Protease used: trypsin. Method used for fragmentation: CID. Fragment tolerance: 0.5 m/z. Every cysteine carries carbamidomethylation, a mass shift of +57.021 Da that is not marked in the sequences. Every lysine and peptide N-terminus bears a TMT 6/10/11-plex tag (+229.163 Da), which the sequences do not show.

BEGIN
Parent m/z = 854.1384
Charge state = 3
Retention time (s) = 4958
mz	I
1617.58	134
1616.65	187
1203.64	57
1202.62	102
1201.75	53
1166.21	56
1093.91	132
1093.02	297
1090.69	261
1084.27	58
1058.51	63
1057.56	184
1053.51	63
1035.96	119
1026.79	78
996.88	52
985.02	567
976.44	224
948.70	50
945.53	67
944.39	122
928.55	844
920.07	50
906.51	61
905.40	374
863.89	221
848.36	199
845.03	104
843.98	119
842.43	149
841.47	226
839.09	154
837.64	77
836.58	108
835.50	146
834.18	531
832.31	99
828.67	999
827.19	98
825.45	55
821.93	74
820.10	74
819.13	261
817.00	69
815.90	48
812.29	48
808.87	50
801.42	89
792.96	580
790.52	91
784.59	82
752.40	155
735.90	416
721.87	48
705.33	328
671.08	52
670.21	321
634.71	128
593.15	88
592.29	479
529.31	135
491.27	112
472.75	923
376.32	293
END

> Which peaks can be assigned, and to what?
376.32  y1 +K
491.27  y2 +D
592.29  y3 +T
705.33  y4 +I
905.40  y6 +AE
976.44  y7 +A
752.40  y12++
1616.65  y13 +L
808.87  y13++
944.39  b4
472.75  b4++
1057.56  b5 +L
529.31  b5++
634.71  b7++ +PN
670.21  b8++ +A
735.90  b9++ +M
792.96  b10++ +N
828.67  b11++ +A
863.89  b12++ +A
928.55  b13++ +E
985.02  b14++ +I
1035.96  b15++ +T
1093.02  b16++ +D
801.42  a3
848.36  prec-H2O+++
593.15  y3 M+1
906.51  y6 M+1
945.53  b4 M+1
1058.51  b5 M+1
1617.58  y13 M+1

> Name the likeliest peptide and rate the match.
NKQDLPNAMNAAEITDK
ID confidence: 0.99

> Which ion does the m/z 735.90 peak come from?
The ion at m/z 735.90 is b9++, corresponding to the first 9 residues (NKQDLPNAM), charge 2+.